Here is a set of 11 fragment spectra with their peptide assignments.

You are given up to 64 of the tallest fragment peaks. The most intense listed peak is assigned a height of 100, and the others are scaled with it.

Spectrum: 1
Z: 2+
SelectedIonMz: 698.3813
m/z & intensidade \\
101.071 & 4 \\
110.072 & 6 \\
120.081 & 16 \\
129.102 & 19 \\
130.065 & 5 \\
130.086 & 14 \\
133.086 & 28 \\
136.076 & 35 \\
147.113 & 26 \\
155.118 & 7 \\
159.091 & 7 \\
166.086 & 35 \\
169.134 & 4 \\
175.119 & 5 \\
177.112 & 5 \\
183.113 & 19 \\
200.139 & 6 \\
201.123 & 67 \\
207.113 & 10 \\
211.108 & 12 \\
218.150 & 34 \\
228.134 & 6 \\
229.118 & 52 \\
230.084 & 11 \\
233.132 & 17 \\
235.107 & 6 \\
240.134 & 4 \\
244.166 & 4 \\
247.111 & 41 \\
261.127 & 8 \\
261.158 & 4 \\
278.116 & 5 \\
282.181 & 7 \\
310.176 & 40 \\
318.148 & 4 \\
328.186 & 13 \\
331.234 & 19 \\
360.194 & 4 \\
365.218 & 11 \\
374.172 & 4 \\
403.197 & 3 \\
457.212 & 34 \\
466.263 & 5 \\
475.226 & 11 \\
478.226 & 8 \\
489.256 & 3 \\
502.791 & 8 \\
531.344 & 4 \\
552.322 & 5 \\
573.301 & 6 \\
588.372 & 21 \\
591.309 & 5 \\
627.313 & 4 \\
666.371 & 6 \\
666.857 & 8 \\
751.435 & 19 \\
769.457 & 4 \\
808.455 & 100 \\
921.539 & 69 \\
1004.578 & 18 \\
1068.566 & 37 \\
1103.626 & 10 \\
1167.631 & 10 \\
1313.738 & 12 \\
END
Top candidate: EVVM(+15.99)LGYGSLIAK
Chance of being right: 0.99
Interpreted peaks: 147.113 y_1; 218.150 y_2; 331.234 y_3; 531.344 y_5; 588.372 y_6; 751.435 y_7; 808.455 y_8; 921.539 y_9; 1068.566 y_10; 229.118 b_2; 328.186 b_3; 475.226 b_4; 129.102 y_1-H2O; 130.086 y_1-NH3; 200.139 y_2-H2O; 1004.578 y_10-CH4SO; 211.108 b_2-H2O; 310.176 b_3-H2O; 457.212 b_4-H2O; 627.313 b_6-H2O; 201.123 a_2; 233.132 int. M(+15.99)L-CO; 247.111 int. VM(+15.99); 261.127 int. M(+15.99)L; 318.148 int. M(+15.99)LG; 360.194 int. VM(+15.99)L; 136.076 immonium Y

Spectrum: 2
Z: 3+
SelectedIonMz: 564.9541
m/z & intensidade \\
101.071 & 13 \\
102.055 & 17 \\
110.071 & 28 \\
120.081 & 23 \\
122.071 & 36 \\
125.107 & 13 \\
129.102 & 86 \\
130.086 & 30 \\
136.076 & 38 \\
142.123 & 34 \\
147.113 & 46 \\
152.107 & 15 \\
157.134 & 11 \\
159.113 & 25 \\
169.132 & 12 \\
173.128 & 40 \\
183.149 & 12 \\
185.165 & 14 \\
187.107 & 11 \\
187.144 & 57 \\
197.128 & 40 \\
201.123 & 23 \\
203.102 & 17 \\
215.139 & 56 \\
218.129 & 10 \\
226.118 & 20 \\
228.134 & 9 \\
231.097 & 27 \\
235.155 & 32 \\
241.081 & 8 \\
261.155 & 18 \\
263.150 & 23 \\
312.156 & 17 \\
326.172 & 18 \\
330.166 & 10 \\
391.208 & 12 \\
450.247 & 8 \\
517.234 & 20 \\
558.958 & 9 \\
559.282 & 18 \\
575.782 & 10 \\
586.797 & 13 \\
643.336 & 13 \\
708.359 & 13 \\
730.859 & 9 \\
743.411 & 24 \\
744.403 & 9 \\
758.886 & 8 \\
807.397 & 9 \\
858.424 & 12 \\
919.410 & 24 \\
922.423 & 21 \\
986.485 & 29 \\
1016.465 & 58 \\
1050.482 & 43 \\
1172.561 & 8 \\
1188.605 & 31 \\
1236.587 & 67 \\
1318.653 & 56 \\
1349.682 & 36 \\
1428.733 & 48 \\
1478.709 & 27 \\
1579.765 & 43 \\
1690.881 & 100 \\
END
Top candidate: LTELSVQDEEVM(+15.99)RK
Chance of being right: 0.99
Interpreted peaks: 147.113 y_1; 450.247 y_3; 807.397 y_6; 922.423 y_7; 1050.482 y_8; 1236.587 y_10; 1349.682 y_11; 1478.709 y_12; 1579.765 y_13; 215.139 b_2; 129.102 y_1-H2O; 130.086 y_1-NH3; 858.424 y_7-CH4SO; 986.485 y_8-CH4SO; 517.234 y_8-NH3²⁺; 730.859 y_12-H2O²⁺; 197.128 b_2-H2O; 326.172 b_3-H2O; 187.144 a_2; 558.958 prec-H2O³⁺; 559.282 prec-NH3³⁺; 312.156 int. ELS-H2O; 330.166 int. ELS; 101.071 immonium Q; 102.055 immonium E

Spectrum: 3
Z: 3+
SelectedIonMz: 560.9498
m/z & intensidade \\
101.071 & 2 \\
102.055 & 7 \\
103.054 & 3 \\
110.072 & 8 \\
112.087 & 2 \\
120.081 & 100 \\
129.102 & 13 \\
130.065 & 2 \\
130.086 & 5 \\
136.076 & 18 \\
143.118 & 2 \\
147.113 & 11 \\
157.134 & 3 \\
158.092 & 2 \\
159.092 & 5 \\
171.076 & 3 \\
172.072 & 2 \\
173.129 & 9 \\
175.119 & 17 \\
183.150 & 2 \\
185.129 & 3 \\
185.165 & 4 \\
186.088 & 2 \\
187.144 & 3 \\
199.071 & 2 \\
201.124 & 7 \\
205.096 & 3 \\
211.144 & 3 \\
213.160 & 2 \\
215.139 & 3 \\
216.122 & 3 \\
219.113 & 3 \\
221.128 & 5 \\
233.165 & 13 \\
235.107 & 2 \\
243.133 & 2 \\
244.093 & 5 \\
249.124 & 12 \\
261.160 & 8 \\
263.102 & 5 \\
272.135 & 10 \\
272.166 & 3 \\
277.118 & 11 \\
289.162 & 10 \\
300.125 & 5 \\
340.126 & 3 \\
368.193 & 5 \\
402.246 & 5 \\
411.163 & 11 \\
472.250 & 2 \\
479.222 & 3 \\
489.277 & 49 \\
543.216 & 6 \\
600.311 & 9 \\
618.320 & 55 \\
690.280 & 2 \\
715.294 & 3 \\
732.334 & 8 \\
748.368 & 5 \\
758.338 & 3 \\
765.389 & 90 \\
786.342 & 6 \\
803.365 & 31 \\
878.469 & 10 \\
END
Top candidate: LFDQGGNALFESINR
Chance of being right: 0.99
Interpreted peaks: 175.119 y_1; 289.162 y_2; 402.246 y_3; 489.277 y_4; 618.320 y_5; 765.389 y_6; 878.469 y_7; 261.160 b_2; 732.334 b_7; 803.365 b_8; 158.092 y_1-NH3; 272.135 y_2-NH3; 472.250 y_4-NH3; 600.311 y_5-H2O; 748.368 y_6-NH3; 786.342 b_8-NH3; 233.165 a_2; 157.134 int. AL-CO; 172.072 int. GN; 173.129 int. SI-CO; 185.129 int. AL; 186.088 int. QG; 201.124 int. SI; 235.107 int. FD-CO; 244.093 int. DQ; 249.124 int. FE-CO; 263.102 int. FD; 277.118 int. FE; 101.071 immonium Q; 102.055 immonium E; 112.087 immonium R-NH3; 120.081 immonium F

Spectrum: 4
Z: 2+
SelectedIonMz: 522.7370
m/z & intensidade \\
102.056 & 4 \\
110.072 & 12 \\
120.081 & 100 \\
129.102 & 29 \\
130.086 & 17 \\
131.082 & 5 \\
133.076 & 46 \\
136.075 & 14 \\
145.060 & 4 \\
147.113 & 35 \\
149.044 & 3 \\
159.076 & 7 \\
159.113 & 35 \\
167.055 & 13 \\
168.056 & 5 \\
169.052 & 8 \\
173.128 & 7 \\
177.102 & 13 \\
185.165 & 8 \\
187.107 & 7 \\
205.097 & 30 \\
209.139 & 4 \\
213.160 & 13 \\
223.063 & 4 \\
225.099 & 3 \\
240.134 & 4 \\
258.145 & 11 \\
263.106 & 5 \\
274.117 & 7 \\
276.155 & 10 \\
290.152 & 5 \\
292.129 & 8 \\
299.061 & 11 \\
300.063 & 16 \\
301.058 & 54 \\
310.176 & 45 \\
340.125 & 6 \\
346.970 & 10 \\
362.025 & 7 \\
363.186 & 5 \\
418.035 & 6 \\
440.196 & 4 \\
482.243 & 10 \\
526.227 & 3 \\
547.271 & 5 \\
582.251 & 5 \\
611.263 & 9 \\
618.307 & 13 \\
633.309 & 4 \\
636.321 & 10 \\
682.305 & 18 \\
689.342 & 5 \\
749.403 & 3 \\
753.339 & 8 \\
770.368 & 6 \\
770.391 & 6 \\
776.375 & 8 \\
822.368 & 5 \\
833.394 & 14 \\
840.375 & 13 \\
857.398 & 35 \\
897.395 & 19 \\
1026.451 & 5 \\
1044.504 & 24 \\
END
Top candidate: FGSAATM(+15.99)SEK
Chance of being right: 0.99
Interpreted peaks: 147.113 y_1; 276.155 y_2; 363.186 y_3; 611.263 y_5; 682.305 y_6; 753.339 y_7; 840.375 y_8; 897.395 y_9; 205.097 b_2; 292.129 b_3; 129.102 y_1-H2O; 130.086 y_1-NH3; 258.145 y_2-H2O; 547.271 y_5-CH4SO; 618.307 y_6-CH4SO; 689.342 y_7-CH4SO; 776.375 y_8-CH4SO; 822.368 y_8-H2O; 833.394 y_9-CH4SO; 440.196 y_9-H2O²⁺; 274.117 b_3-H2O; 177.102 a_2; 102.056 immonium E; 120.081 immonium F

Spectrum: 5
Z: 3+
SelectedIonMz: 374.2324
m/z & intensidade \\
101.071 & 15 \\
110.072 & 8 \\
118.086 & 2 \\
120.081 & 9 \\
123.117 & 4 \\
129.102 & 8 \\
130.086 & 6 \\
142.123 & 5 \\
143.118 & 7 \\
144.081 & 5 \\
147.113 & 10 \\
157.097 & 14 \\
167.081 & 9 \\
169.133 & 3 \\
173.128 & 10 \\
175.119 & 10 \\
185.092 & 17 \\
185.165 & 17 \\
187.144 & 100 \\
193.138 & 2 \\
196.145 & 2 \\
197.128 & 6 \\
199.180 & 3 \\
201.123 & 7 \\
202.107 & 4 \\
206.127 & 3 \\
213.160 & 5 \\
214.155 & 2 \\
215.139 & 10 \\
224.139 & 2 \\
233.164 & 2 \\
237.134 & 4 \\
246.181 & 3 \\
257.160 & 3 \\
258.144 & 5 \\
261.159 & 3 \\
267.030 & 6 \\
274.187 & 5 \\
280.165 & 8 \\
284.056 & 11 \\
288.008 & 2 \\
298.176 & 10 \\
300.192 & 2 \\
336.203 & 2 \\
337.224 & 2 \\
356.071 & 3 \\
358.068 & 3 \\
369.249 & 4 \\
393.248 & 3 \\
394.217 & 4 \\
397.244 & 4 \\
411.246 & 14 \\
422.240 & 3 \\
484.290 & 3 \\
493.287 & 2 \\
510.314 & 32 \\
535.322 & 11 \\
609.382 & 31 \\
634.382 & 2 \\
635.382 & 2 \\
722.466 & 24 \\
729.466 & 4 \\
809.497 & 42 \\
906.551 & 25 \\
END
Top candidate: TLPSLVVHVR
Chance of being right: 0.99
Interpreted peaks: 175.119 y_1; 274.187 y_2; 411.246 y_3; 206.127 y_3²⁺; 510.314 y_4; 609.382 y_5; 722.466 y_6; 809.497 y_7; 906.551 y_8; 215.139 b_2; 257.160 y_2-NH3; 394.217 y_3-NH3; 493.287 y_4-NH3; 197.128 b_2-H2O; 187.144 a_2; 157.097 int. PS-CO; 167.081 int. PS-H2O; 173.128 int. SL-CO; 185.092 int. PS; 185.165 int. LV-CO; 201.123 int. SL; 213.160 int. LV; 237.134 int. VH; 280.165 int. LPS-H2O; 298.176 int. LPS; 300.192 int. SLV; 336.203 int. VVH; 397.244 int. PSLV; 110.072 immonium H

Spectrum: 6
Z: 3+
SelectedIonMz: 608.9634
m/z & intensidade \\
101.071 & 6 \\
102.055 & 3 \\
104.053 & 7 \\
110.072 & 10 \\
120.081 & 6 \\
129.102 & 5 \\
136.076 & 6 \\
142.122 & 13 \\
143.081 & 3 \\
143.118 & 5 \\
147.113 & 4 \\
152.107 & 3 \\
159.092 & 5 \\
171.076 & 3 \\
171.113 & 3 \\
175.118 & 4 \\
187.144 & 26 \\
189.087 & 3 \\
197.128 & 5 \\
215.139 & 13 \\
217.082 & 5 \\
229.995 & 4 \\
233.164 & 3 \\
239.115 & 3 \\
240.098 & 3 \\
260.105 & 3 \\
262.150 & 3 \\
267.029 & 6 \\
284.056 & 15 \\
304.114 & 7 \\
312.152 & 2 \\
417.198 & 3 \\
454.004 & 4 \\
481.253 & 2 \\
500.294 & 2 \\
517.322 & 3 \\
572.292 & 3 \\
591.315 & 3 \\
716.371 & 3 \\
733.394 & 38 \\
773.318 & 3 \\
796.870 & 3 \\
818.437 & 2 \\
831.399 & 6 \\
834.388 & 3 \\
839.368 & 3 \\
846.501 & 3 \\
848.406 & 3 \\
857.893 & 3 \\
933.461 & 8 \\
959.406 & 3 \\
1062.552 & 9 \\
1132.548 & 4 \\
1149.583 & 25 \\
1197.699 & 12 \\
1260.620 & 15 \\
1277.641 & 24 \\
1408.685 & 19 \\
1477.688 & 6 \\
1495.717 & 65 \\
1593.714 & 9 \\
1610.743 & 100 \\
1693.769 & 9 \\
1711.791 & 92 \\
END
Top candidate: ITDSMQSTLDSEVRSR
Chance of being right: 0.99
Interpreted peaks: 175.118 y_1; 262.150 y_2; 517.322 y_4; 733.394 y_6; 481.253 y_8²⁺; 1062.552 y_9; 1149.583 y_10; 1277.641 y_11; 1408.685 y_12; 1495.717 y_13; 1610.743 y_14; 1711.791 y_15; 215.139 b_2; 417.198 b_4; 500.294 y_4-NH3; 716.371 y_6-NH3; 831.399 y_7-NH3; 1132.548 y_10-NH3; 1260.620 y_11-NH3; 1593.714 y_14-NH3; 796.870 y_14-H2O²⁺; 1693.769 y_15-H2O; 197.128 b_2-H2O; 312.152 b_3-H2O; 187.144 a_2; 171.076 int. ST-H2O; 189.087 int. ST; 217.082 int. TD; 260.105 int. MQ; 304.114 int. TDS; 101.071 immonium Q; 102.055 immonium E; 104.053 immonium M

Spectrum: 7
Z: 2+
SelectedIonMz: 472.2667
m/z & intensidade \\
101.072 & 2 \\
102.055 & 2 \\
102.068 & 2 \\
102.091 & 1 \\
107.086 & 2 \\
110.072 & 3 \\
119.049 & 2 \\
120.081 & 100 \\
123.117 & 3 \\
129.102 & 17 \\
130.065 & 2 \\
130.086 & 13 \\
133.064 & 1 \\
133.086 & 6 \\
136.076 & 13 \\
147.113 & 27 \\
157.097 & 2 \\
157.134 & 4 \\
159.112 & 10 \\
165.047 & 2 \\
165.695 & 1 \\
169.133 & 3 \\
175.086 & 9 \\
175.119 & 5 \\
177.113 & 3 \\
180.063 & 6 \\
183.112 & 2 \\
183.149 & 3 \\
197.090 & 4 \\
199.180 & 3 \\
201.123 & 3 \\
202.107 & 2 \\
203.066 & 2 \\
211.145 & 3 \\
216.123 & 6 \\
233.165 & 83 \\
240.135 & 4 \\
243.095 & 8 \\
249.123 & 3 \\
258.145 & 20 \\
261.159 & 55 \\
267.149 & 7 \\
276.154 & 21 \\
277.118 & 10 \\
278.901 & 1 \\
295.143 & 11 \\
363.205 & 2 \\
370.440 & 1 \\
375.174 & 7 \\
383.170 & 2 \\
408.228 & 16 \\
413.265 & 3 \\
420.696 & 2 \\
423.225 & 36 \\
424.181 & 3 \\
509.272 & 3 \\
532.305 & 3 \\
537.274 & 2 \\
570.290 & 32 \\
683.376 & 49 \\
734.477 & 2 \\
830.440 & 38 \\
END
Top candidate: IFLFFEK
Chance of being right: 0.99
Interpreted peaks: 147.113 y_1; 276.154 y_2; 423.225 y_3; 570.290 y_4; 683.376 y_5; 830.440 y_6; 261.159 b_2; 129.102 y_1-H2O; 130.086 y_1-NH3; 258.145 y_2-H2O; 233.165 a_2; 249.123 int. FE-CO; 267.149 int. FF-CO; 277.118 int. FE; 295.143 int. FF; 408.228 int. FLF; 537.274 int. LFFE; 102.055 immonium E; 120.081 immonium F

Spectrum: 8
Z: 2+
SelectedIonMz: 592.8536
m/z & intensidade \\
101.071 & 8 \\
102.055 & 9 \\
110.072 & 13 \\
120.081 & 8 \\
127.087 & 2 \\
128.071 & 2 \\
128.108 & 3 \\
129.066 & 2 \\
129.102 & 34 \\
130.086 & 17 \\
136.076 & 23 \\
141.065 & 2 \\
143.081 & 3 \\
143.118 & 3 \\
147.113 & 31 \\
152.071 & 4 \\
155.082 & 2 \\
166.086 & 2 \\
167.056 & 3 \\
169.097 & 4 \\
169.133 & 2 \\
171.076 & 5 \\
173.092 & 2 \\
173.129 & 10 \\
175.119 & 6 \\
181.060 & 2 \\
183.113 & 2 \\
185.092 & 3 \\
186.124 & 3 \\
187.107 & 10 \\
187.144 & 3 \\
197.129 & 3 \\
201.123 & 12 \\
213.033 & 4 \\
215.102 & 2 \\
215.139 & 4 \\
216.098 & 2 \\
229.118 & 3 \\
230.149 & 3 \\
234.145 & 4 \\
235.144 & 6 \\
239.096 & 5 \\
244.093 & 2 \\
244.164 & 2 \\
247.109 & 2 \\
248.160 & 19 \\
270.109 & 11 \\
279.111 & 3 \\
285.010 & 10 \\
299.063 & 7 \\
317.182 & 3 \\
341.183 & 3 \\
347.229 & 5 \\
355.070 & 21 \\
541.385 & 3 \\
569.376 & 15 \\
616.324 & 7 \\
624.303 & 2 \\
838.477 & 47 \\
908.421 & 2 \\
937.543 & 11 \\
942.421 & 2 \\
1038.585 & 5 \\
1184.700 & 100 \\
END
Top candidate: RVITVPGDVTK
Chance of being right: 0.90
Interpreted peaks: 147.113 y_1; 248.160 y_2; 347.229 y_3; 616.324 y_6; 569.376 b_5; 838.477 b_8; 937.543 b_9; 1038.585 b_10; 129.102 y_1-H2O; 130.086 y_1-NH3; 230.149 y_2-H2O; 541.385 a_5; 1184.700 prec; 270.109 int. PGD

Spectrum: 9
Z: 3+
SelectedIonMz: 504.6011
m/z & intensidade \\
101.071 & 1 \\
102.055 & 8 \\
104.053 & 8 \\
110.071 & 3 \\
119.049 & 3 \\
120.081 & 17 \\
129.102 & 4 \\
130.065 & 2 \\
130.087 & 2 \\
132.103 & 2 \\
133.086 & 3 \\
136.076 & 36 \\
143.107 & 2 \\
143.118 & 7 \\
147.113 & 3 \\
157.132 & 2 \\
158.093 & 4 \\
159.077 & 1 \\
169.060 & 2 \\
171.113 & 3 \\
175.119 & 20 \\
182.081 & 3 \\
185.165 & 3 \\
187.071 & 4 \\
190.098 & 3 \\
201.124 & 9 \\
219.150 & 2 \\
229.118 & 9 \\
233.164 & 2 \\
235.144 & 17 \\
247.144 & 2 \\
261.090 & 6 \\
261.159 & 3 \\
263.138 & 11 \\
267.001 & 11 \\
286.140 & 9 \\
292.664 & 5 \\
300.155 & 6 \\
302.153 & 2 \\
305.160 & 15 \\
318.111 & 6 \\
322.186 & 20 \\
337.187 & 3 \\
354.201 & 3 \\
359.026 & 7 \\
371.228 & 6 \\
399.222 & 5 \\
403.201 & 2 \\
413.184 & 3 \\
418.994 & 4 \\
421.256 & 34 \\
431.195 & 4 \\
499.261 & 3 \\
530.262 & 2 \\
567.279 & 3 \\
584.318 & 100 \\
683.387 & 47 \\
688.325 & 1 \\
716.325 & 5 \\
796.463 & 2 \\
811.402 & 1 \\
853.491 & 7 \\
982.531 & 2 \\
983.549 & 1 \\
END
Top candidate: VEGLMEGLVYVFR
Chance of being right: 0.99
Interpreted peaks: 175.119 y_1; 322.186 y_2; 421.256 y_3; 584.318 y_4; 292.664 y_4²⁺; 683.387 y_5; 796.463 y_6; 853.491 y_7; 982.531 y_8; 229.118 b_2; 286.140 b_3; 399.222 b_4; 530.262 b_5; 716.325 b_7; 158.093 y_1-NH3; 305.160 y_2-NH3; 811.402 b_8-H2O; 201.124 a_2; 371.228 a_4; 143.118 int. GL-CO; 159.077 int. EG-CO; 169.060 int. EG-H2O; 171.113 int. GL; 187.071 int. EG; 219.150 int. VF-CO; 235.144 int. VY-CO; 247.144 int. VF; 261.090 int. ME; 263.138 int. VY; 300.155 int. EGL; 302.153 int. GLM; 318.111 int. MEG; 431.195 int. EGLM; 102.055 immonium E; 104.053 immonium M; 120.081 immonium F; 136.076 immonium Y

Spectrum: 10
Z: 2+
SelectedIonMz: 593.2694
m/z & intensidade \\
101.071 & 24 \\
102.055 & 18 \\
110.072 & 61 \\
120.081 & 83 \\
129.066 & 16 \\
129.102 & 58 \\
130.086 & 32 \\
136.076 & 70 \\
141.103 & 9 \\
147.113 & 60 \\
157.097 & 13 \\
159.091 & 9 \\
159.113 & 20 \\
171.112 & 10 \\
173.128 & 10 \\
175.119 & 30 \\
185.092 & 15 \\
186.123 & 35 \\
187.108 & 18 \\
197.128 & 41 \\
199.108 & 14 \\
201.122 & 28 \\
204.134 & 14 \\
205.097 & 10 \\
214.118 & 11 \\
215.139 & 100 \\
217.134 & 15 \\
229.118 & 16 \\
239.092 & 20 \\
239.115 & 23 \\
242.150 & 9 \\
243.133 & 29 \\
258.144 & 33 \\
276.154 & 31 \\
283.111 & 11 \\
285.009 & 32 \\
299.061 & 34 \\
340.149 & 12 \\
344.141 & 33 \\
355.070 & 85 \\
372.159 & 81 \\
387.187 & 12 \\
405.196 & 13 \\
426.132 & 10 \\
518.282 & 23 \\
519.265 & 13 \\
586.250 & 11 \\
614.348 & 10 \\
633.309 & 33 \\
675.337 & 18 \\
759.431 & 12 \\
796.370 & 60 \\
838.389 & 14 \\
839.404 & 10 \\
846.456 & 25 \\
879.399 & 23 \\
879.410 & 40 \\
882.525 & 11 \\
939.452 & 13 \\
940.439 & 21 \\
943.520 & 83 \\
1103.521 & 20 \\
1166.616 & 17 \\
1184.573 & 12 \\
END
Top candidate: EIM(+15.99)YDLEEK
Chance of being right: 0.99
Interpreted peaks: 147.113 y_1; 276.154 y_2; 405.196 y_3; 518.282 y_4; 633.309 y_5; 796.370 y_6; 243.133 b_2; 129.102 y_1-H2O; 130.086 y_1-NH3; 258.144 y_2-H2O; 387.187 y_3-H2O; 879.410 y_7-CH4SO; 372.159 b_3-H2O; 102.055 a_1; 215.139 a_2; 426.132 int. M(+15.99)YD; 136.076 immonium Y

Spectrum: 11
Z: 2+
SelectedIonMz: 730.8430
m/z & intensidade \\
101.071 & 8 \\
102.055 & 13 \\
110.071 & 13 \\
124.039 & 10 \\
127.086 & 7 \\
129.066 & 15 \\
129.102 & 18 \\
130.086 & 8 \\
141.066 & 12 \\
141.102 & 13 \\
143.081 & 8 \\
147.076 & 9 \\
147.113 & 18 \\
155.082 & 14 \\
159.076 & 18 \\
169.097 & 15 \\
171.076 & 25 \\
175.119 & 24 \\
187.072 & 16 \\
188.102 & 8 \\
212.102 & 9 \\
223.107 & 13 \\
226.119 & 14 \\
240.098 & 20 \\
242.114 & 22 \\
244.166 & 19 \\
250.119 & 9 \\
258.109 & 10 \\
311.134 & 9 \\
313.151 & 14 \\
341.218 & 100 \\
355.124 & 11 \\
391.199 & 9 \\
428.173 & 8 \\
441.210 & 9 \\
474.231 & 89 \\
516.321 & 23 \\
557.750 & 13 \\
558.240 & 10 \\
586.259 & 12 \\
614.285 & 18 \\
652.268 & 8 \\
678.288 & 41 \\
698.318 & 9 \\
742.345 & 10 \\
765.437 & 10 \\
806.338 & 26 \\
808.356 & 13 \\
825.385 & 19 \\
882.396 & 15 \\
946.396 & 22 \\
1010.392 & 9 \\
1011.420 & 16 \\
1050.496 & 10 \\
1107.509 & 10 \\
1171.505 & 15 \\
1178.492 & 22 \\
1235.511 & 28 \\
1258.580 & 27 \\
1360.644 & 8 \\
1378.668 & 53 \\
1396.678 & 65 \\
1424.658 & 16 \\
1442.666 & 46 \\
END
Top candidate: EQDTSAHLERM(+15.99)K
Chance of being right: 0.90
Interpreted peaks: 147.113 y_1; 258.109 b_2; 882.396 b_8; 1011.420 b_9; 129.102 y_1-H2O; 130.086 y_1-NH3; 765.437 y_6-CH4SO; 240.098 b_2-H2O; 355.124 b_3-H2O; 102.055 a_1; 101.071 immonium Q; 110.071 immonium H

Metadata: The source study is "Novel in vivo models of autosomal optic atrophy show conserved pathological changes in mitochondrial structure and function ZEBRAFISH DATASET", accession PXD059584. organism=Danio rerio. The study tests how loss of Opa1, the gene behind autosomal optic atrophy, affects mitochondrial proteins in vivo, using zebrafish opa1 crispant larvae. Heads of opa1 crispant and buffer-injected control larvae at about 123 hours post fertilisation were compared by label-free proteomics. Proteolysis: trypsin. The data come from Q Exactive. Fragment m/z values are singly charged equivalents where a charge could be assigned, and as recorded otherwise.